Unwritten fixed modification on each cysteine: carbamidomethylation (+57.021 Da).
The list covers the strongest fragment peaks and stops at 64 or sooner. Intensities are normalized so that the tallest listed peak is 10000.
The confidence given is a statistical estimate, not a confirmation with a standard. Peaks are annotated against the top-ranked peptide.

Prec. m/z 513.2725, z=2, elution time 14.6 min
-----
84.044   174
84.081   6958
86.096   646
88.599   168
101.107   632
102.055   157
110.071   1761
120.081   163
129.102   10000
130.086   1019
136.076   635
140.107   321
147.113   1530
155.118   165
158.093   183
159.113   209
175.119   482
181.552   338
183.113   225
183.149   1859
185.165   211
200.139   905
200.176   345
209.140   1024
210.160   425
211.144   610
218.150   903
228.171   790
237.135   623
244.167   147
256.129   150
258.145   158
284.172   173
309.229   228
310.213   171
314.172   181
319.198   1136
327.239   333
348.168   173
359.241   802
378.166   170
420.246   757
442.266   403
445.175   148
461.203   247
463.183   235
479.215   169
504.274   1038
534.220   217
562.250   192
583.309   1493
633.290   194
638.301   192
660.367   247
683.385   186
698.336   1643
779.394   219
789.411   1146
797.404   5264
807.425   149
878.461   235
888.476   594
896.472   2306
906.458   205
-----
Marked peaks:
84.044	Imm-E-H2O
102.055	Imm-E
110.071	Imm-H
158.093	y(1)-NH3
175.119	y(1)
209.140	a(2)
237.135	b(2)
348.168	b(3)-H2O
359.241	y(2)
660.367	y(5)
789.411	y(6)
888.476	y(7)
Rank 1: HVESVDK[Propionyl]R, probability 40%; else another sequence or form, probability 60%
Precursor neutral mass: 1024.530 Da

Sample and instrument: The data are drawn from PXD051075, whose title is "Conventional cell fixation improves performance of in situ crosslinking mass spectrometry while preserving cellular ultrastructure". Species listed for the study: Escherichia coli and Homo sapiens. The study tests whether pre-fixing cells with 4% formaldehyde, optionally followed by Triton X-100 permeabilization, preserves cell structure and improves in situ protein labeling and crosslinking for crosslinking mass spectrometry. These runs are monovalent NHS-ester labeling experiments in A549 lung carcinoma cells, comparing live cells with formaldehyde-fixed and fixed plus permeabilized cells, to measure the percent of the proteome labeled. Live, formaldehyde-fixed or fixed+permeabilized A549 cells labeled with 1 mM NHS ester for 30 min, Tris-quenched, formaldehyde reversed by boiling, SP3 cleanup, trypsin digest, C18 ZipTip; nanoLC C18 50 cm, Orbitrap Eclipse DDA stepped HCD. The sample: strain: A549; material: cells; treatment: 4% formaldehyde fixation; dose: 1 mM labeling reagent; time: 30 min labeling; medium: Ham's F-12K with 10% FBS. The proteins had been digested by trypsin. Run on Orbitrap Eclipse, fragmented with HCD.